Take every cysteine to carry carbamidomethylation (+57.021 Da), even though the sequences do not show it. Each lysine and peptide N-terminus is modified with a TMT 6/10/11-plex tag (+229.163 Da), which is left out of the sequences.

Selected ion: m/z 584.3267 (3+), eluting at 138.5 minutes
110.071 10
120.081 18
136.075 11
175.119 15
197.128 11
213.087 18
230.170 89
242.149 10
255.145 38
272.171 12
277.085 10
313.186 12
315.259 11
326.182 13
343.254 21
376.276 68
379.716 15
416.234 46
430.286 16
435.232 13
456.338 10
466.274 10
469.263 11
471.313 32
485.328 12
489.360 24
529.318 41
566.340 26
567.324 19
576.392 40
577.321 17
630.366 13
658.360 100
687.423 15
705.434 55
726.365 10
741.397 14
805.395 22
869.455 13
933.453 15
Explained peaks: y1 +K (376.276), y2 +L (489.360), y3 +S (576.392), y4 +E (705.434), b2 +AD (416.234), b3 +L (529.318), b4 +E (658.360), b5 +M[Oxidation] (805.395), b6 +Q (933.453), y4-H2O (687.423), b5-CH4SO (741.397), b6-CH4SO (869.455), a4 (630.366), internal QI (242.149), internal EM[Oxidation] (277.085), tag ion (230.170)
Peptide: ADLEM[Oxidation]QIESLK, 99%
Modified residues: oxidation on M5
Monoisotopic mass: 1749.9588 Da
Mass error: -0.3 ppm
Matched intensity: 60%
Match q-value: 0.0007
Precursor neutral mass: 1749.958 Da
Residues whose order the peaks leave open: A1-D2

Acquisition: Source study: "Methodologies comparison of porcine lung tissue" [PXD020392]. Species of origin: Sus scrofa domesticus. Experimental condition: material: lung tissue; tmt mix: control and hydrogen sulfide inhalation lung samples; fraction: fraction 4. For digestion, trypsin was used. The spectra come from Orbitrap Fusion Lumos, and fragmentation was by HCD.